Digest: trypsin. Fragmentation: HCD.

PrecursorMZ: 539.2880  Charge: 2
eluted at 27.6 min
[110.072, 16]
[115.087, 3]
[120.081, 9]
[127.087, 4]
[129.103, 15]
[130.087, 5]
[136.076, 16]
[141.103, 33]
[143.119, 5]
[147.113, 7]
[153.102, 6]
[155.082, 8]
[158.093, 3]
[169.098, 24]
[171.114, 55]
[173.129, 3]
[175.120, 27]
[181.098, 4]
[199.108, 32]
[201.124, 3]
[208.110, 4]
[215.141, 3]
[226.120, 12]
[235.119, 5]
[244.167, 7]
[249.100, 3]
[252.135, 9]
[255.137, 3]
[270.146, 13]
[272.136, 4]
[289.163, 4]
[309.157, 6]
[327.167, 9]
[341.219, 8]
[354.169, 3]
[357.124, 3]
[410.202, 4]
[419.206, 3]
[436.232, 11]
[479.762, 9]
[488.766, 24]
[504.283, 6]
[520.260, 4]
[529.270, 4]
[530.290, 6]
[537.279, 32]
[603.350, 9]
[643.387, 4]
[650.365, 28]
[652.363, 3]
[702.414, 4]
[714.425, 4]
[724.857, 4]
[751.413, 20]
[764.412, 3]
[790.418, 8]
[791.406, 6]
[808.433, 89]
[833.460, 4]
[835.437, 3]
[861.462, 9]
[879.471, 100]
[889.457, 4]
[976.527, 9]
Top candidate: TPAGTLTFNR (99%)
Monoisotopic mass: 1076.5615 Da
Order taken from the database: none
Assigned peaks: imm. F 120.081, int PA-CO 141.103, y1-NH3+ 158.093, int PA 169.098, a2+ 171.114, y1+ 175.120, b2-H2O+ 181.098, b2+ 199.108, int TL 215.141, int PAG 226.120, b3-H2O+ 252.135, b3+ 270.146, y2-NH3+ 272.136, y2+ 289.163, b4-H2O+ 309.157, b4+ 327.167, b5-H2O+ 410.202, y3-NH3+ 419.206, y3+ 436.232, y9-H2O++ 479.762, y9++ 488.766, prec-H2O++ 530.290, y4+ 537.279, y5+ 650.365, y6+ 751.413, y7-H2O+ 790.418, y7-NH3+ 791.406, y7+ 808.433, y8-H2O+ 861.462, y8+ 879.471, y9+ 976.527